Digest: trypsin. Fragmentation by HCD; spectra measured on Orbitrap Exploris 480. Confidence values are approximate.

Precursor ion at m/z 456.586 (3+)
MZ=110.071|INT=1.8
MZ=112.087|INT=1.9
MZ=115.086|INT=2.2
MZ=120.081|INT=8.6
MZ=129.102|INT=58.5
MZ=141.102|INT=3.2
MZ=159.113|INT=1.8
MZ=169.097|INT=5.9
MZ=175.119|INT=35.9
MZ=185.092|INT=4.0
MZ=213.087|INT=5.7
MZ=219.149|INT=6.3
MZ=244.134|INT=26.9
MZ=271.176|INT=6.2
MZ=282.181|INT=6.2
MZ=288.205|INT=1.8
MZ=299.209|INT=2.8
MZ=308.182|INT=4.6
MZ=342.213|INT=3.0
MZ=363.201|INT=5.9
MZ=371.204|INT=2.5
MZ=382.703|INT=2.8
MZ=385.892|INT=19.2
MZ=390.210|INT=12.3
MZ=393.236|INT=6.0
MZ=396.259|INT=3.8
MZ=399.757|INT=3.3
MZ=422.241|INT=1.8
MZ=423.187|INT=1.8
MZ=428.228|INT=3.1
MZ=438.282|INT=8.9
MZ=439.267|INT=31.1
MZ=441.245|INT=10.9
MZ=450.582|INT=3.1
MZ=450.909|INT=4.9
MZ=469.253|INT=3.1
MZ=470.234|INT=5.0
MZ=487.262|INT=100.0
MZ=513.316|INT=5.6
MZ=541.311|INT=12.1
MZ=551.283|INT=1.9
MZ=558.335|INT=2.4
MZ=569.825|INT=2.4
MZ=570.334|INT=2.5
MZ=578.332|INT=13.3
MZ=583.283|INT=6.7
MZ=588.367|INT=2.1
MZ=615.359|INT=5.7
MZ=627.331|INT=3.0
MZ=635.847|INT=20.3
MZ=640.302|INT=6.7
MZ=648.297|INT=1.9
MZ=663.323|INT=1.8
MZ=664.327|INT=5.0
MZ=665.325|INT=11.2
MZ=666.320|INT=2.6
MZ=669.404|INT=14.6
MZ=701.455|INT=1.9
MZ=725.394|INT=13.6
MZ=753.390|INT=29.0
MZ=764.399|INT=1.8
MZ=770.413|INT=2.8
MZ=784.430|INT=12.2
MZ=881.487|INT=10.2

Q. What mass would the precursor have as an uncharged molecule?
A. (m/z − 1.00728) × 3 = 1366.736 Da.

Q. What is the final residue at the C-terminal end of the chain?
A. Arginine [R].

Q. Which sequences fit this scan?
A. PDVRDGLKPSQR
Est. probability: 0.99

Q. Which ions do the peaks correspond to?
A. Imm-R-17 = 112.087; y1 = 175.119; a2 = 185.092; b2 = 213.087; y4^2 = 244.134; internal-GLK = 299.209; y5^2 = 308.182; internal-DVR = 371.204; y10^3 = 385.892; y3 = 390.210; y7^2 = 393.236; internal-GLKP = 396.259; internal-VRDG = 428.228; b8^2 = 441.245; precursor-18^3 = 450.582; precursor-17^3 = 450.909; y4-18 = 469.253; y4-17 = 470.234; y4 = 487.262; y10-17^2 = 569.825; y10^2 = 578.332; b5 = 583.283; y5 = 615.359; y11-17^2 = 627.331; y11^2 = 635.847; b6 = 640.302; a7 = 725.394; b7 = 753.390; b8 = 881.487